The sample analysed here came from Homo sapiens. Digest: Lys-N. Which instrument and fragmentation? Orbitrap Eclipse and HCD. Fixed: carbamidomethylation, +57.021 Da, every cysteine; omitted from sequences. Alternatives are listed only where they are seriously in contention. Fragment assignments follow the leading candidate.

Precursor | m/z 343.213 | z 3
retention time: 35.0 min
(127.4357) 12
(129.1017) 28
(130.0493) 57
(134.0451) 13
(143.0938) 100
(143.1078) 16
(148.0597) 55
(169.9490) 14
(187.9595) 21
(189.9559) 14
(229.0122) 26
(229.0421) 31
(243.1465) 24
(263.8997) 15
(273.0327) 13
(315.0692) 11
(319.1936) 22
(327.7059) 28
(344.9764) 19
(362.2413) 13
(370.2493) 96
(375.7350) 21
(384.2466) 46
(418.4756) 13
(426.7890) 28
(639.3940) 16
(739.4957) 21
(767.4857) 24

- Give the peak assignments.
  y1-H2O	130.0493
y1	148.0597
b6^2+	384.2466
b5^2+	327.7059
b6	767.4857
b5-NH3^2+	319.1936
b6-NH3^2+	375.7350
a6	739.4957

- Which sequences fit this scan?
  KQLRQLLE
Certainty: 85%
Alternative assignments: KRLQQLIE (prob. 15%)

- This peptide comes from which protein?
  Noelin (OLFM1, Q99784), residues 92 to 99.

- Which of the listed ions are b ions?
  b5 and b6.